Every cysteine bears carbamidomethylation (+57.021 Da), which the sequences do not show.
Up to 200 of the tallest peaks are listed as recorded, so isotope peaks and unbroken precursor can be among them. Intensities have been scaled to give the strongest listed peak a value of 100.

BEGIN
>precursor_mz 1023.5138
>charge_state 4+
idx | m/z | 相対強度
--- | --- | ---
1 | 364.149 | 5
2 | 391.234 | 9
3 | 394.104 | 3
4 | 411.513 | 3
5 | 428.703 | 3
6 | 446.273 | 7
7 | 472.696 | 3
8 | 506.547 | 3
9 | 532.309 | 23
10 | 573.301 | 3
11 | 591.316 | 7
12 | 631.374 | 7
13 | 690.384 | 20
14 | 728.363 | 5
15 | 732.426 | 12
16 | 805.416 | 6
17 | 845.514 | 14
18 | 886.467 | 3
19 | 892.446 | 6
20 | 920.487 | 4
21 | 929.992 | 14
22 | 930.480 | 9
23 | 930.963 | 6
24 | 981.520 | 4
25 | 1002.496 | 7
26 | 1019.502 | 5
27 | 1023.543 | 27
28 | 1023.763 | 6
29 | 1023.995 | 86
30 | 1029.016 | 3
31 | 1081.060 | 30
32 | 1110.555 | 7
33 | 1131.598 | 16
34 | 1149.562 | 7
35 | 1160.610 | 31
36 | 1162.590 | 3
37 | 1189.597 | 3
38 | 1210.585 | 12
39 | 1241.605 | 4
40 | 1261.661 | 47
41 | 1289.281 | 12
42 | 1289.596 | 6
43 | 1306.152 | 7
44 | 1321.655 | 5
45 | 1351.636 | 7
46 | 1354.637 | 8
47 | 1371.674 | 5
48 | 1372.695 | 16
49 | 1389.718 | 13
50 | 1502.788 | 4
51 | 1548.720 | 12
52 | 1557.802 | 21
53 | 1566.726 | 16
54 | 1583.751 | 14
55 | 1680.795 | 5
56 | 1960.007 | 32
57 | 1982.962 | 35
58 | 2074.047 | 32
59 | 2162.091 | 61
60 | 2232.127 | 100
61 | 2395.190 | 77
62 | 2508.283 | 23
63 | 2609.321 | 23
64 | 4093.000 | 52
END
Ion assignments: int. YAE at 364.149, b3 at 391.234, b5-H2O at 573.301, b5 at 591.316, b6 at 690.384, y6-NH3 at 728.363, b7 at 805.416, y16++ at 886.467, b8 at 892.446, y17++ at 929.992, y19-NH3++ at 1029.016, y20++ at 1081.060, b10 at 1110.555, y10 at 1131.598, y22-NH3++ at 1189.597, y33+++ at 1210.585, y36+++ at 1321.655, b12 at 1354.637, b25++ at 1372.695, y14 at 1557.802, b14-NH3 at 1566.726, b14 at 1583.751, y18 at 1960.007, y19 at 2074.047, y21 at 2232.127, y22 at 2395.190, y23 at 2508.283, y24 at 2609.321
Proposed peptide: KVYAEVDSFAEDKTLYASNTSTLPITDMAALTSRPER
Confidence: very high, 99%
PTMs: none
Matched intensity: 49%
Bond coverage: 21 of 36
Source protein: Hydroxyacyl-CoA dehydrogenase (NVIE_010920, A0A060HP25)
Residues: 102-138
Species: Nitrososphaera viennensis
Precursor neutral mass: 4090.026 Da
Stretches of unproven order: V2-Y3, F9-A10, E11-D12, T22-L23, P24-I25, T26-D27, M28-R37

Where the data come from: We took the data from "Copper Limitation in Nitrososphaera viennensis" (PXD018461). Species: Nitrososphaera viennensis EN76. Experimental condition: strain: EN76; material: cells; treatment: copper limitation (TETA chelator); time: 13 days; extract: TRIzol protein extract. Cleaved with trypsin. Data acquired on Q Exactive Plus. Where isotope peaks gave a fragment's charge, it was converted to its singly charged m/z.